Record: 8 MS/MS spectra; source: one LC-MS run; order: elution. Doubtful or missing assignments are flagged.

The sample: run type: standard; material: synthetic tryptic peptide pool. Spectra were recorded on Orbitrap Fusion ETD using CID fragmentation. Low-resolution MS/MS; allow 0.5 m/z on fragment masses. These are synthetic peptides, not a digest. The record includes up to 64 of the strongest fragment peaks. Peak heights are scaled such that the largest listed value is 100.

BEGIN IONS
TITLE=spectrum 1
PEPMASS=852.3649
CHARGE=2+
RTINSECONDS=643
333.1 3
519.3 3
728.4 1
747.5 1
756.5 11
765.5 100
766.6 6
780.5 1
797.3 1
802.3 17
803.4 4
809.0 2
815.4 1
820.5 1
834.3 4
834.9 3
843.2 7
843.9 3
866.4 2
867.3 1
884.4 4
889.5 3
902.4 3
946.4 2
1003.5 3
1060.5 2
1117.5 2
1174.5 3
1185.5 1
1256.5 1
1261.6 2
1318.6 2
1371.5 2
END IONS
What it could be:
1. SPGGGSGGGGGSSPGEADTGR (90%)
Modifications: none; Elemental formula: C64H102N24O31; Mass error: +0.6 ppm; Matched intensity: 28%; Cleavage: one end was not made by the enzyme; Residues the ladder does not order: P2-S6, G7-S12, P14-E16, T19-R21
Fragment annotation:
333.1 y3
519.3 y5
802.3 y8
889.5 y9
1261.6 y15
809.0 y20^2
815.4 b12
902.4 b13
1185.5 b16
1256.5 b17
1371.5 b18
797.3 b12-18
884.4 b13-18
843.2 precursor-18^2
803.4 y8 isotope

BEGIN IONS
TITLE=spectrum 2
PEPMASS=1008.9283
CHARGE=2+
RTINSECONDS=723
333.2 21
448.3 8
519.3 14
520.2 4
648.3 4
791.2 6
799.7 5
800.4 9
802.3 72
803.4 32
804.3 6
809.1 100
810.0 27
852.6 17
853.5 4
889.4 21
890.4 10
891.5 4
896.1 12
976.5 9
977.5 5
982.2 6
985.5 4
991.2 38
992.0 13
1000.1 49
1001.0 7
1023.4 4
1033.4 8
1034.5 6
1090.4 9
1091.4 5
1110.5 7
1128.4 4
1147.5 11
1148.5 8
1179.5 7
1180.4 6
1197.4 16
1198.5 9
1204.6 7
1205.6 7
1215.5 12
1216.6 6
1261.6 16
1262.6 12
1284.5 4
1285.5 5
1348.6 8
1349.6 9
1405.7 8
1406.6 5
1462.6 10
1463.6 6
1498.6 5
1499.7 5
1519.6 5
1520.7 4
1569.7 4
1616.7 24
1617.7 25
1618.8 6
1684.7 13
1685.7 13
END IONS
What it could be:
1. PESSPGGGSGGGGGSSPGEADTGR (99%)
Modifications: none; Elemental formula: C77H121N27O37; Mass error: +0.2 ppm; Matched intensity: 79%; Cleavage: one end was not made by the enzyme; Residues the ladder does not order: P1-E2, P17-G18, T22-R24
Fragment annotation:
333.2 y3
448.3 y4
519.3 y5
648.3 y6
802.3 y8
889.4 y9
976.5 y10
1033.4 y11
1090.4 y12
1147.5 y13
1204.6 y14
1261.6 y15
1348.6 y16
1405.7 y17
1462.6 y18
1519.6 y19
1616.7 y20
809.1 y20^2
852.6 y21^2
896.1 y22^2
1128.4 b15
1215.5 b16
1498.6 b19
1569.7 b20
1684.7 b21
1023.4 b14-18
1110.5 b15-18
1197.4 b16-18
1284.5 a17
1000.1 precursor-18^2
520.2 y5 isotope
803.4 y8 isotope
890.4 y9 isotope
977.5 y10 isotope
1034.5 y11 isotope
1091.4 y12 isotope
1148.5 y13 isotope
1198.5 b16-18 isotope
1205.6 y14 isotope
1216.6 b16 isotope
1262.6 y15 isotope
1406.6 y17 isotope
1463.6 y18 isotope
1499.7 b19 isotope
1520.7 y19 isotope
1617.7 y20 isotope

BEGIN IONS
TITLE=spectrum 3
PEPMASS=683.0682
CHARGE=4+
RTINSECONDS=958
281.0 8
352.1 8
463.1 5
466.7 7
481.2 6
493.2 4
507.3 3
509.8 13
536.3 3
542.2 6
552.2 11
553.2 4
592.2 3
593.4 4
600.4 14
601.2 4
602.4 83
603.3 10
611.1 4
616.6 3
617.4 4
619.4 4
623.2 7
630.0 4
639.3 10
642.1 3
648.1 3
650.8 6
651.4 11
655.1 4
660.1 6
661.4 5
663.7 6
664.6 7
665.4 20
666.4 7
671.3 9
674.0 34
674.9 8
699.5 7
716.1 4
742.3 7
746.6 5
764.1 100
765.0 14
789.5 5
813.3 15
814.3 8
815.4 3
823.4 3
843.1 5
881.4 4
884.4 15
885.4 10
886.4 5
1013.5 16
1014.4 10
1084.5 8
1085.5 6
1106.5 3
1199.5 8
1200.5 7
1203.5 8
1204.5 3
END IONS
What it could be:
1. GAGGEGGASGAEGGGGAGGSEQLLGSGSREPR (60%)
Fragment annotation:
600.4 y11^2

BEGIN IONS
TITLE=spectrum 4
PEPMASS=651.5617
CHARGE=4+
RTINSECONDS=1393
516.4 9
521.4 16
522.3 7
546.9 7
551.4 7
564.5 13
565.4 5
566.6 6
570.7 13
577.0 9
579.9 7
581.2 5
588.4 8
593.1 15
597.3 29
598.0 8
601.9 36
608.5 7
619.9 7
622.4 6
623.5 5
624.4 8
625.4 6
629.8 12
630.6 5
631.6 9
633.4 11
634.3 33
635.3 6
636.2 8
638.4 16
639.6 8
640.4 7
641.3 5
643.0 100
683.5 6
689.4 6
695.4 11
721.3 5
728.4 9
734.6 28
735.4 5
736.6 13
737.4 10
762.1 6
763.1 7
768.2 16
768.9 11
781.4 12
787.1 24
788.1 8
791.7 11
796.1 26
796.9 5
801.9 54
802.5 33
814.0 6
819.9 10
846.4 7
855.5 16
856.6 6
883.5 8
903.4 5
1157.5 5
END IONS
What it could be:
1. SLTTHQIIHTGEKPYTC(cam)DVC(cam)DK (99%)
Modifications: carbamidomethylation on C17 and carbamidomethylation on C20; Elemental formula: C110H175N31O38S2; Mass error: +0.8 ppm; Matched intensity: 25%; Cleavage: one end was not made by the enzyme; Residues the ladder does not order: S1-L2, H5-I7, G11-K13, P14-C17, V19-D21
Fragment annotation:
521.4 y4
636.2 y5
1157.5 y9
736.6 y12^2
787.1 y13^2
855.5 y14^2
734.6 y18^3
768.2 y19^3
801.9 y20^3
781.4 b7
516.4 b9^2
819.9 b21^3

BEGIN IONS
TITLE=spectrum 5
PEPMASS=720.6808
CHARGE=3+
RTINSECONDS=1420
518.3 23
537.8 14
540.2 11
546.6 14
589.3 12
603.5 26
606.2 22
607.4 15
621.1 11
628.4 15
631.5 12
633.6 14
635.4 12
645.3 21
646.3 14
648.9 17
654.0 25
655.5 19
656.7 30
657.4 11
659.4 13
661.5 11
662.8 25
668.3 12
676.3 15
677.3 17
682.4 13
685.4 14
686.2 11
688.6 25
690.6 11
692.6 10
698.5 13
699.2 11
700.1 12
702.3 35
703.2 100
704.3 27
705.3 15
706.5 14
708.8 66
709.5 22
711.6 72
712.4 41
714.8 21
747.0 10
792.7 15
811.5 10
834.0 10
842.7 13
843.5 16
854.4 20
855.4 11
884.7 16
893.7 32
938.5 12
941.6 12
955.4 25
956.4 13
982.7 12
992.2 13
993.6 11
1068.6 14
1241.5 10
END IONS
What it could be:
1. SSSLTTHQIIHTGEKPYTC(cam) (90%)
Modifications: carbamidomethylation on C19; Elemental formula: C92H146N26O32S; Mass error: -5.2 ppm; Matched intensity: 18%; Cleavage: one end was not made by the enzyme; Residues the ladder does not order: S3-L4, H7-I10, H11-T12, P16-C19
Fragment annotation:
540.2 y4
668.3 y5
854.4 y7
792.7 y13^2
893.7 y15^2
993.6 y17^2
1068.6 b10
654.0 b12^2
682.4 b13^2
747.0 b14^2
603.5 y10^2 or b11^2
955.4 y8 or b9
855.4 y7 isotope

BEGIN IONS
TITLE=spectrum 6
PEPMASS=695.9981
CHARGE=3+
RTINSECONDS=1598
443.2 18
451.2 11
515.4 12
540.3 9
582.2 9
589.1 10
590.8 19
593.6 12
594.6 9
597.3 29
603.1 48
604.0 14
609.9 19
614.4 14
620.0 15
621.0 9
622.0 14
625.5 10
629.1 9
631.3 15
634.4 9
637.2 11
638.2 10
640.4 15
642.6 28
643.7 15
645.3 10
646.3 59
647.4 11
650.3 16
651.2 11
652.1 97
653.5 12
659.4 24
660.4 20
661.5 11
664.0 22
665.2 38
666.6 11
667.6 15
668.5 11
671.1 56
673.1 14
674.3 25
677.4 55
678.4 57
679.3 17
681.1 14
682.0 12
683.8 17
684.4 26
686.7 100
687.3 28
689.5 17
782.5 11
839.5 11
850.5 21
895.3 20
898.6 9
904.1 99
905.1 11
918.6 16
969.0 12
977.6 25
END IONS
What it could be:
1. HLIIHTGEKPYNC(cam)NEFGG (99%)
Modifications: carbamidomethylation on C13; Elemental formula: C92H136N26O28S; Mass error: -0.6 ppm; Matched intensity: 36%; Cleavage: one end was not made by the enzyme; Residues the ladder does not order: H1-L2, I3-H5, G7-E8, P10-Y11, N12-C13
Fragment annotation:
593.6 y10^2
686.7 y12^2
918.6 y16^2
614.4 b5
515.4 b9^2
645.3 b11^2
782.5 b13^2
839.5 b14^2
904.1 b15^2
603.1 b15^3
977.6 b16^2
652.1 b16^3
671.1 b17^3

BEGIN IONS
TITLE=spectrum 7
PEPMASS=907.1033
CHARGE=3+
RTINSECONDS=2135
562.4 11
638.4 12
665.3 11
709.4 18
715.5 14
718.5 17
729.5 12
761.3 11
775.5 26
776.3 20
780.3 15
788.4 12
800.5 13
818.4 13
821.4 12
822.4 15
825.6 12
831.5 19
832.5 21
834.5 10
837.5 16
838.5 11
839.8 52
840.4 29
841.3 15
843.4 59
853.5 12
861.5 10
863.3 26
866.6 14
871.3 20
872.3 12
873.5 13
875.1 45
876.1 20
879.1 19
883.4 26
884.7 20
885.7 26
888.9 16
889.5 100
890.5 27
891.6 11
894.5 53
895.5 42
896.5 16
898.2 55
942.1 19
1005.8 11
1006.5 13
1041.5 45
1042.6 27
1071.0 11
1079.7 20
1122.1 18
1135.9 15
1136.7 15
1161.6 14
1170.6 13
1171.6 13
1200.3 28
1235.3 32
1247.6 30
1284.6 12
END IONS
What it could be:
1. DLLSSYTDYLLGMFGC(cam)LHIMQKN (75%)
Fragment annotation:
883.4 y7
1247.6 y10
718.5 y12^2
780.3 b7
1284.6 b11

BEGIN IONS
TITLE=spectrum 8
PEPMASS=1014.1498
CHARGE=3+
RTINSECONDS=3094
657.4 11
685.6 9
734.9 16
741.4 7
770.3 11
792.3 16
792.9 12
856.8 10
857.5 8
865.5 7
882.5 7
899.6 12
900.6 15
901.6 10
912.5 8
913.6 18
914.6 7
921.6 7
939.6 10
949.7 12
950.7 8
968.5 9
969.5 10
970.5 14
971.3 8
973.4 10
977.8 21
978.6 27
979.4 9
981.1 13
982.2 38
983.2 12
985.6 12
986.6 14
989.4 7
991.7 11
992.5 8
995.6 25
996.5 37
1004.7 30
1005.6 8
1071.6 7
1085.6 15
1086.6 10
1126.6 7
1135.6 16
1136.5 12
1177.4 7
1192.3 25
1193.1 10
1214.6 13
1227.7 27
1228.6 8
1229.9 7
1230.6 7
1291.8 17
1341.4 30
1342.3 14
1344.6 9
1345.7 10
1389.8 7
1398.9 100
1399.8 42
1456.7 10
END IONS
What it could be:
1. SQDLHC(cam)GAC(cam)RALVDELEWEIAQVDPK as its M+1 isotope (99%)
Modifications: carbamidomethylation on C6 and carbamidomethylation on C9; Elemental formula: C129H203N37O44S2; Matched intensity: 44%; Residues the ladder does not order: S1-C6, G7-L12, P25-K26
Fragment annotation:
657.4 y6
899.6 y8
1085.6 y9
1214.6 y10
1456.7 y12
741.4 b6
685.6 b12^2
734.9 b13^2
792.3 b14^2
856.8 b15^2
913.6 b16^2
977.8 b17^2
1135.6 b19^2
1192.3 b20^2
1227.7 b21^2
1291.8 b22^2
1341.4 b23^2
1398.9 b24^2
882.5 y8-17
1126.6 b19-18^2
1389.8 b24-18^2
770.3 y7 or a7
1086.6 y9 isotope